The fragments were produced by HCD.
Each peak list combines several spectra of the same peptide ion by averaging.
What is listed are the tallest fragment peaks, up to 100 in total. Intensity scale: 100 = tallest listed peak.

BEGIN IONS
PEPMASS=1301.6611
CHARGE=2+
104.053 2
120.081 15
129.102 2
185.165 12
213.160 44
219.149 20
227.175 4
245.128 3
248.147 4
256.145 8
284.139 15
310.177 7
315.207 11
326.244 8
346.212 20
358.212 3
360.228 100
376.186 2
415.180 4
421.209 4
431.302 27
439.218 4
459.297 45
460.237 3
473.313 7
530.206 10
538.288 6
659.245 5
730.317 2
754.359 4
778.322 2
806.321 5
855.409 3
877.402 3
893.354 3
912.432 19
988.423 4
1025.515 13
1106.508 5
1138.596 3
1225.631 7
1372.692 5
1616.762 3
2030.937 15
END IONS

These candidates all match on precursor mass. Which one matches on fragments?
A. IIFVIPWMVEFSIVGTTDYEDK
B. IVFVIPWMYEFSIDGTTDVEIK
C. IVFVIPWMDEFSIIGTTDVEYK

Best fit: C
b and y ions with a match: 2 for A, 5 for B and 15 for C.

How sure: confident
Fragment assignments: 104.053 is imm. M, 120.081 is imm. F, 129.102 is y1-H2O+, 185.165 is a2+, 213.160 is b2+, 227.175 is internal II, 256.145 is internal PW-CO, 284.139 is internal PW, 310.177 is y2+, 346.212 is internal VFV, 360.228 is b3+, 415.180 is internal PWM, 421.209 is y3-H2O+, 431.302 is a4+, 439.218 is y3+, 459.297 is b4+, 530.206 is internal PWMD, 538.288 is y4+, 659.245 is internal PWMDE, 754.359 is y6+, 806.321 is internal PWMDEF, 855.409 is y7+, 912.432 is y8+, 1025.515 is y9+, 1138.596 is y10+, 1225.631 is y11+, 1372.692 is y12+, 1616.762 is y14+, 2030.937 is y17+